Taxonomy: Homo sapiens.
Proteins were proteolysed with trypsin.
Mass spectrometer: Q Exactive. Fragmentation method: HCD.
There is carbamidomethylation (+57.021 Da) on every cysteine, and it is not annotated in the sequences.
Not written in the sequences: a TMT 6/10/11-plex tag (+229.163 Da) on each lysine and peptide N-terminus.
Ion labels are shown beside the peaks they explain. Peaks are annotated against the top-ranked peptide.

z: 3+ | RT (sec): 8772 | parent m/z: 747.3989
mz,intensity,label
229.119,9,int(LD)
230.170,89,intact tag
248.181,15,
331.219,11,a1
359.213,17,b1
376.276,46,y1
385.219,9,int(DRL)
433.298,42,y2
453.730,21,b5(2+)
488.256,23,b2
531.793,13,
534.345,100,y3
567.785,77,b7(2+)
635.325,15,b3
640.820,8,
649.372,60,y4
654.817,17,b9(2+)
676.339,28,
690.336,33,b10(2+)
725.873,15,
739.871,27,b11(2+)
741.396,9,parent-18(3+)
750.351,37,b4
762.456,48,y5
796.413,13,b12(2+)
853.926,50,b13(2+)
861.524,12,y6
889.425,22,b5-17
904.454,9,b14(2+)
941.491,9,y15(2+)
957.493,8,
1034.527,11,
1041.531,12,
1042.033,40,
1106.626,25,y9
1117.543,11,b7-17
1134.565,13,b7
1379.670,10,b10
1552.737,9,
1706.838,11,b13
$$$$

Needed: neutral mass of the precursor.
2239.175 Da = 3 × (m/z − 1.00728).

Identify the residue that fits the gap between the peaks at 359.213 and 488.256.
The difference is 129.043, which corresponds to glutamate (E), residue mass 129.043.

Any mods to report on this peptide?
Nope.

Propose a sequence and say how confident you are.
EEFDRLDSSAVLDTGK
Certainty: secure, 99%

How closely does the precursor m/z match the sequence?
Theory gives m/z 747.3985; the error is then +0.5 ppm.

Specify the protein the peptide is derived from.
Leucine-rich PPR motif-containing protein, mitochondrial (LRPPRC, P42704), residues 735 to 750.

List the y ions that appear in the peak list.
y1, y2, y3, y4, y5, y6, y9 and y15.